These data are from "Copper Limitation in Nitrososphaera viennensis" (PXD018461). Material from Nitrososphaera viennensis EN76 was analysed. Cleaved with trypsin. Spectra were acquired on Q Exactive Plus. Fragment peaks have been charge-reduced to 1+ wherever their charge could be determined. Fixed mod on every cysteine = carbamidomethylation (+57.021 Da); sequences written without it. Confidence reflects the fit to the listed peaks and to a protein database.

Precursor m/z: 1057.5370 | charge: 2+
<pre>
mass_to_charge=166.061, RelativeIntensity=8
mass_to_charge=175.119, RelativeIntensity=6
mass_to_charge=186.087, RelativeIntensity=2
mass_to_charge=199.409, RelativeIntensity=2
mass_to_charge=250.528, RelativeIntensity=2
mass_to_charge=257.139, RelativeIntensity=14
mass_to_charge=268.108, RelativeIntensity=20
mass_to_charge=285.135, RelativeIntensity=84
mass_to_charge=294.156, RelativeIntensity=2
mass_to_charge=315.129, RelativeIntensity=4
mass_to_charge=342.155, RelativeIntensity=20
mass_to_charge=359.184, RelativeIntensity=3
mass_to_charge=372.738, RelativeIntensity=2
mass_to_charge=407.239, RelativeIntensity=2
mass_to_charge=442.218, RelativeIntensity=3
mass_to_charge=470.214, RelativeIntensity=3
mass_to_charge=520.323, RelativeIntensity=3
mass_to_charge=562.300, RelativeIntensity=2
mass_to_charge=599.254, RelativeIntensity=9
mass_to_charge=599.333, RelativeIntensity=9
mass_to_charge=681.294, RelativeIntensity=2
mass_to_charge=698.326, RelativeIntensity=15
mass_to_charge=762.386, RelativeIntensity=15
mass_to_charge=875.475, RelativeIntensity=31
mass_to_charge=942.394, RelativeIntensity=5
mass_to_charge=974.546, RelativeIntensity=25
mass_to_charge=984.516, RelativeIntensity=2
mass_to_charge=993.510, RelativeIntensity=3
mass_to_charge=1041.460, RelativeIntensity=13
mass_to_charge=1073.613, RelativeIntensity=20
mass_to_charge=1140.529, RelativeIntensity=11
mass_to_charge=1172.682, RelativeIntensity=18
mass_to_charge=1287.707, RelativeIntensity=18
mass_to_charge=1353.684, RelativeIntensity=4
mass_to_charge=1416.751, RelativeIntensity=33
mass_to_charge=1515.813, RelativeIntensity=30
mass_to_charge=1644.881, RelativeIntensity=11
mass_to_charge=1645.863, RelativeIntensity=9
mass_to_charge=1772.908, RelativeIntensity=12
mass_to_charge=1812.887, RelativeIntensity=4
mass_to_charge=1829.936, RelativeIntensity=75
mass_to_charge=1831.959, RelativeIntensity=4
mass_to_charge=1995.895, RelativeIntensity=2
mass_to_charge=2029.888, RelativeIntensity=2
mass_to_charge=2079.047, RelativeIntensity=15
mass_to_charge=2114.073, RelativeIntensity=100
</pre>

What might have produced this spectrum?
FHGQEVEDVVVLYSHTVR (secure, 99%)

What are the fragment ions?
[(175.119, "y1"), (186.087, "GQ internal"), (257.139, "a2"), (285.135, "b2"), (315.129, "GQE internal"), (342.155, "b3"), (442.218, "a4"), (470.214, "b4"), (599.254, "b5"), (599.333, "y5"), (681.294, "b6-NH3"), (698.326, "b6"), (762.386, "y6"), (875.475, "y7"), (942.394, "b8"), (974.546, "y8"), (1041.460, "b9"), (1073.613, "y9"), (1140.529, "b10"), (1172.682, "y10"), (1287.707, "y11"), (1416.751, "y12"), (1515.813, "y13"), (1644.881, "y14"), (1772.908, "y15"), (1812.887, "y16-NH3"), (1829.936, "y16"), (2114.073, "p")]

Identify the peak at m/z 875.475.
The identity of the m/z 875.475 peak is y7: the last 7 residues (LYSHTVR), charge 1+.